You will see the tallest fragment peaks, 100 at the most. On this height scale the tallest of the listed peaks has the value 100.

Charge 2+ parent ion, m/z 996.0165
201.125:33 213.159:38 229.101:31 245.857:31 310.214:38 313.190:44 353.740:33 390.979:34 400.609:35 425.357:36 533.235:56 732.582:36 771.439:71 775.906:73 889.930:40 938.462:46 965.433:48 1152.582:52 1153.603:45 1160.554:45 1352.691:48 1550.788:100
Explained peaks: y10 (1152.582), y12 +SI (1352.691), y14 +PT (1550.788), y14++ (775.906), y16++ +PM (889.930), b2 +VL (213.159), b3 +P (310.214), y8-NH3 (965.433), internal SI (201.125), internal PM (229.101)
Putative IDs:
1. VLPMPTSIGIFLDC[Carbamidomethyl]DKGK: 90%
Elemental formula: C89H147N21O26S2
Theoretical neutral mass: 1990.0268 Da
Cleavages seen: 5 of 17
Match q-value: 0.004
Protein's organism: Homo sapiens

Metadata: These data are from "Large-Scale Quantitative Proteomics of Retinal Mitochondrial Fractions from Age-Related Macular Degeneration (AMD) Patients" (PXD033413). This sample is of Homo sapiens origin. Sample conditions: material: retinal pigment epithelium, organelle-enriched fraction; clinical group: early AMD (Minnesota Grading System stage 2). Proteolytic enzyme: trypsin. The experiment used Orbitrap Fusion Lumos as its mass spectrometer.